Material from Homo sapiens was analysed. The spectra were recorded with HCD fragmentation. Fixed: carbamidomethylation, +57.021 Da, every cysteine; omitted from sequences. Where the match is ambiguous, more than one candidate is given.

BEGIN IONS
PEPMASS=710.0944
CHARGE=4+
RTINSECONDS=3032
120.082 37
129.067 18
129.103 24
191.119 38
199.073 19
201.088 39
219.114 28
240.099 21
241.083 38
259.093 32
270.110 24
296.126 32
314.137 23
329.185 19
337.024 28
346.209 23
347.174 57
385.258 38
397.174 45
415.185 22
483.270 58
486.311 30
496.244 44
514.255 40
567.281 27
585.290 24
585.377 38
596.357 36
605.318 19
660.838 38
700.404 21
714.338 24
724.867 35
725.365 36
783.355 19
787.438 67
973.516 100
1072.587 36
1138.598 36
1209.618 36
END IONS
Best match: PSETVAESAEEELQQAGDQELLHQAK (probable)
Modified residues: none
Theoretical neutral mass: 2836.3363 Da
Bond coverage: 10 of 25
Order taken from the database: P1-E3, S8-Q15, G17-L21, Q24-K26
Peak assignments: 483.270 [y4], 397.174 [b4-H2O], 496.244 [b5-H2O], 514.255 [b5], 201.088 [int. AE], 241.083 [int. EE-H2O], 660.838 [y12-NH3++], 725.365 [y13-NH3++ iso1], 1138.598 [y10], 1209.618 [y11], 596.357 [y5], 724.867 [y13-NH3++], 259.093 [int. EE], 296.126 [b3-H2O], 567.281 [b6-H2O], 585.290 [b6], 714.338 [b7], 129.103 [y1-H2O], 346.209 [y3], 314.137 [b3], 415.185 [b4], 783.355 [b8-H2O], 605.318 [y11++], 329.185 [y3-NH3], 129.067 [int. AG]